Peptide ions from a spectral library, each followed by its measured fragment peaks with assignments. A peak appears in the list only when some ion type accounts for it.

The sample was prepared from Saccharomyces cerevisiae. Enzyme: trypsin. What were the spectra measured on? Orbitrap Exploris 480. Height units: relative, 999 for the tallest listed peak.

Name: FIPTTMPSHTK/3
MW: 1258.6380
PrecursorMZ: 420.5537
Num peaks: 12
120.081 638 imm. F
129.102 999 y1-18
130.087 230 y1-17
147.113 295 y1
233.165 549 a2
261.161 106 b2
385.218 109 y3
551.295 117 y5-18
569.304 458 y5
700.349 150 y6
801.392 139 y7
902.440 187 y8
Probability correct: 99%

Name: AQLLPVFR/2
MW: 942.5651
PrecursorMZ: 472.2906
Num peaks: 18
101.072 123 imm. Q
120.081 299 imm. F
172.109 43 a2
175.119 181 y1
183.077 320 b2-17
197.128 66 int. PV
200.103 872 b2
259.659 55 y4(2+)
296.161 61 b3-17
305.162 74 y2-17
313.187 332 b3
322.190 39 y2
421.255 40 y3
501.283 145 y4-17
518.309 999 y4
631.392 348 y5
744.476 903 y6
855.513 69 y7-17
Probability correct: 99%

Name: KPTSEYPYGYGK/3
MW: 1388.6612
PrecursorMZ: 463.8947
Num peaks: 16
102.056 99 imm. E
129.103 336 y1-18
130.086 77 y1-17
136.076 999 imm. Y
147.113 98 y1
204.135 136 y2
226.156 93 b2
233.130 81 int. YP-28
261.126 61 int. YP
342.672 164 y6(2+)
414.236 51 b4
424.217 231 y4
543.277 379 b5
587.280 267 y5
684.334 221 y6
706.344 289 b6
Probability correct: 99%

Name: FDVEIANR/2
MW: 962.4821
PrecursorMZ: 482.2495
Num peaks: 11
120.081 999 imm. F
175.120 156 y1
229.120 85 int. VE
235.108 282 a2
263.104 333 b2
272.137 91 y2-17
360.201 264 y3
473.286 441 y4
602.323 535 y5
701.395 529 y6
816.425 351 y7
Probability correct: 99%